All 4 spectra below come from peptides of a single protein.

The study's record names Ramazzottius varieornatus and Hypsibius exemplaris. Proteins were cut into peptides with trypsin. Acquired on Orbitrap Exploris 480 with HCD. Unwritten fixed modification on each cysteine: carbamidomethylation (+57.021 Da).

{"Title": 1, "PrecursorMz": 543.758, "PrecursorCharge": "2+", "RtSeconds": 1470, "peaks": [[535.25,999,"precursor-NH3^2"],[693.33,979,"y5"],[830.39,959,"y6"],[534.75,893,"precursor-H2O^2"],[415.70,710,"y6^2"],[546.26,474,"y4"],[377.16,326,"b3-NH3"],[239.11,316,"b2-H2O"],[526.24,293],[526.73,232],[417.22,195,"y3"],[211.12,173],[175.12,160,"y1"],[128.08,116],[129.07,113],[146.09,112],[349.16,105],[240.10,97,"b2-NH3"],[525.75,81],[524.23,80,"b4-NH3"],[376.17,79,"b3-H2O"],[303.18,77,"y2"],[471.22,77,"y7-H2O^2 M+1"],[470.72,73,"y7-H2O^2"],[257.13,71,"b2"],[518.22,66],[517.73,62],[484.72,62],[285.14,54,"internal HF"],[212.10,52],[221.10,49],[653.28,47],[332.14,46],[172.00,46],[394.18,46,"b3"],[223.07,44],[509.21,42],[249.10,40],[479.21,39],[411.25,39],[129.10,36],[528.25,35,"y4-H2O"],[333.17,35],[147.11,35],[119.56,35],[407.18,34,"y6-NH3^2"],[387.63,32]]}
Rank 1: QQHFENQR, 0.99

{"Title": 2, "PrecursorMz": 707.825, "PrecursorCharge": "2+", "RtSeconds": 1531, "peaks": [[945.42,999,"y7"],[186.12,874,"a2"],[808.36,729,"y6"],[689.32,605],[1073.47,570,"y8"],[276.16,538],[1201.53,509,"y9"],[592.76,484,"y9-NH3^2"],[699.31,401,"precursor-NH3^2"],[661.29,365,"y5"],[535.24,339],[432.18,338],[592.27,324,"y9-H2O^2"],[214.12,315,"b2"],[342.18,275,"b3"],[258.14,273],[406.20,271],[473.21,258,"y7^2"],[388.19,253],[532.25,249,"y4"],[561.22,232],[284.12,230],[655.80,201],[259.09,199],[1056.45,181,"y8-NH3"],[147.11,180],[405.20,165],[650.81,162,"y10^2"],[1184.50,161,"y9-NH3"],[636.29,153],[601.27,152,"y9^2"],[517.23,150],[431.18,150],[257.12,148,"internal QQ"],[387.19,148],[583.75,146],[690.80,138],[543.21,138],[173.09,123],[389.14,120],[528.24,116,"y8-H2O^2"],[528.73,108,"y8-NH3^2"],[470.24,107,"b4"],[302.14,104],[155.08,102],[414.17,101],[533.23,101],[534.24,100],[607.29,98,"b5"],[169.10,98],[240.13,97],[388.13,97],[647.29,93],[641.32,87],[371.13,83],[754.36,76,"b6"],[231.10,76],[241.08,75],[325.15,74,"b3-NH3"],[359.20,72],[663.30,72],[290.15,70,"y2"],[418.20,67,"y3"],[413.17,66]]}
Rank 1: NVQQHFENQRD, 0.99

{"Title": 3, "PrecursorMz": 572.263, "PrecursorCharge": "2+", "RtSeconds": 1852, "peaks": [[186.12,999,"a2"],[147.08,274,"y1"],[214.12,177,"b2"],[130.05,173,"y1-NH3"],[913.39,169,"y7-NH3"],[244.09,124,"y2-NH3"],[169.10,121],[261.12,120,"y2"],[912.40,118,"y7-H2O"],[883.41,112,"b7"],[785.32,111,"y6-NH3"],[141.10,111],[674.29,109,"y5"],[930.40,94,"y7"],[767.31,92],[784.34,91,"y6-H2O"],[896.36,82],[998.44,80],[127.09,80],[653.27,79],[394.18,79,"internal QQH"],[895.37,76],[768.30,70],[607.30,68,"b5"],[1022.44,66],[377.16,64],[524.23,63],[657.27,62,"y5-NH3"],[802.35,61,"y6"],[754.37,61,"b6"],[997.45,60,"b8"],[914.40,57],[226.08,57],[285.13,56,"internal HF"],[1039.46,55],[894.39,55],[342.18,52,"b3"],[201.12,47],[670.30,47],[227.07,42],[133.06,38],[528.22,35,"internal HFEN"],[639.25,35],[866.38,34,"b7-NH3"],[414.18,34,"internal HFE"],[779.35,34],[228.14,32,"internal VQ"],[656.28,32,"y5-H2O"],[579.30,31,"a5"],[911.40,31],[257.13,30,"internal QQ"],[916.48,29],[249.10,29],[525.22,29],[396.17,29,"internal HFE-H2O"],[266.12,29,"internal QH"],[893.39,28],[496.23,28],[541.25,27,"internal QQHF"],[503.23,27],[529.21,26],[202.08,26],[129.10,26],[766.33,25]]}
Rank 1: NVQQHFENQ, 0.99

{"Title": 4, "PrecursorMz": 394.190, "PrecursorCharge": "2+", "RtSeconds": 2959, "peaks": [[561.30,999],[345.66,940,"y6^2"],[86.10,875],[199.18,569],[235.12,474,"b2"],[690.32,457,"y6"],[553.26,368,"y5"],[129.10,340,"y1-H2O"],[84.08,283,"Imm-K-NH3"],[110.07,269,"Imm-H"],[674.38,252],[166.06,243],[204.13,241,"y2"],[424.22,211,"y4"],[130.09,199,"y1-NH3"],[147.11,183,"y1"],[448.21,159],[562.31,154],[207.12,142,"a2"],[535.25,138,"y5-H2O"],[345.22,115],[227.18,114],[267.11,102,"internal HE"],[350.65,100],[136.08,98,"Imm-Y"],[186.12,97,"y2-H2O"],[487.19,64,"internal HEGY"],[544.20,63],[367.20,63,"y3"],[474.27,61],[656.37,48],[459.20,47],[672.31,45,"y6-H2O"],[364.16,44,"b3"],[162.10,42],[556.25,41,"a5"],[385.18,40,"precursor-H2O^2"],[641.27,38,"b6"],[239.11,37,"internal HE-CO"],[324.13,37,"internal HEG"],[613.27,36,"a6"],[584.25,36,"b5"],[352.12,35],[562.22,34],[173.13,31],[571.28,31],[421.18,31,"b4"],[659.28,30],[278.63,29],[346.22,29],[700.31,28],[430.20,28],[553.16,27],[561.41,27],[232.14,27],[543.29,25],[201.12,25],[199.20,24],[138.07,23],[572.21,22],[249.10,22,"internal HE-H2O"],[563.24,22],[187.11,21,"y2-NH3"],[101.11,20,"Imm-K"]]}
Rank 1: PHEGYGK, 0.99

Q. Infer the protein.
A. Uncharacterized protein (RvY_07384-1, A0A1D1V1Y9, Ramazzottius varieornatus).

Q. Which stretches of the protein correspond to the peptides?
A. PHEGYGK (33-39), NVQQHFENQ (88-96), NVQQHFENQRD (88-98), QQHFENQR (90-97).

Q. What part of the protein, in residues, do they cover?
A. covered=18; length=544 residues; coverage=3%